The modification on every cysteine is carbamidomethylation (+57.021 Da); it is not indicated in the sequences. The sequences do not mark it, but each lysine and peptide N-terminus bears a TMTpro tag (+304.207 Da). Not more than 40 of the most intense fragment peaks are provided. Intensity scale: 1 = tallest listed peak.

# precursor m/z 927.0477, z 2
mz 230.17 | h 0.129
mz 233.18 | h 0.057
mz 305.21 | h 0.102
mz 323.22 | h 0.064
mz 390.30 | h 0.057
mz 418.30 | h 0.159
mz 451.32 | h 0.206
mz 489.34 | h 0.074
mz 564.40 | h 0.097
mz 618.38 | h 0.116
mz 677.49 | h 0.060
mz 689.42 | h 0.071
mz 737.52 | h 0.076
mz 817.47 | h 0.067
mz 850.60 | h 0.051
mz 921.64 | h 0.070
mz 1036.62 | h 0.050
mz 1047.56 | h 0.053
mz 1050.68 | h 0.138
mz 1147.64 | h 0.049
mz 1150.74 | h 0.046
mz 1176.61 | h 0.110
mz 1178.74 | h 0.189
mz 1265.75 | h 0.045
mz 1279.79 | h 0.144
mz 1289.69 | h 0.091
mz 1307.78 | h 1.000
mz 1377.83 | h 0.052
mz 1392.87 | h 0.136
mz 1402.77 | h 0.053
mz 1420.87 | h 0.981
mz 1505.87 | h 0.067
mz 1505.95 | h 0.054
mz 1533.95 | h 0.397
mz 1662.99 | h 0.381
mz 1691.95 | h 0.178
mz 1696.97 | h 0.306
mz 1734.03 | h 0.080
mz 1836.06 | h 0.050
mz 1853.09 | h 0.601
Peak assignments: 305.21: intact tag | 390.30: a1+ | 418.30: b1+ | 451.32: y1+ | 489.34: b2+ | 564.40: y2+ | 618.38: b3+ | 677.49: y3+ | 689.42: b4+ | 817.47: b5+ | 1036.62: y6+ | 1047.56: b7+ | 1147.64: y7-NH3+ | 1176.61: b8+ | 1289.69: b9+ | 1402.77: b10+ | 1853.09: p+
Call: LAEAQTEELLK
Posterior probability: 99%
Formula: C70[13C]14H143N15[15N]4O26 | Share of listed intensity explained: 30% | Cleavages seen: 9 of 10 | Protein match: Direct IAP-binding protein with low pI (DIABLO, A0A9F2MX15) | Protein positions: 204-214 | Observed mass: 1852.081 Da | Order taken from the database: T6-E7

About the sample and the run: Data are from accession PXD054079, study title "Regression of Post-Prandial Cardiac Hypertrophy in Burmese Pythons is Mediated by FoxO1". Taxonomy: Python bivittatus. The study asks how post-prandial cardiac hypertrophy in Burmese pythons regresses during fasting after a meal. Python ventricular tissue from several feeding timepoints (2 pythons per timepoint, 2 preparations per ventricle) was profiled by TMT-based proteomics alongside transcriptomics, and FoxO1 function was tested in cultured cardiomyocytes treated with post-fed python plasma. Sample conditions: material: heart ventricle tissue; mixed: pooled feeding timepoints (TMT multiplex). Proteins were digested with trypsin. These spectra were measured on Q Exactive HF-X. These are deconvoluted peaks, so an ion of higher charge, the precursor included, can appear at its 1+ m/z.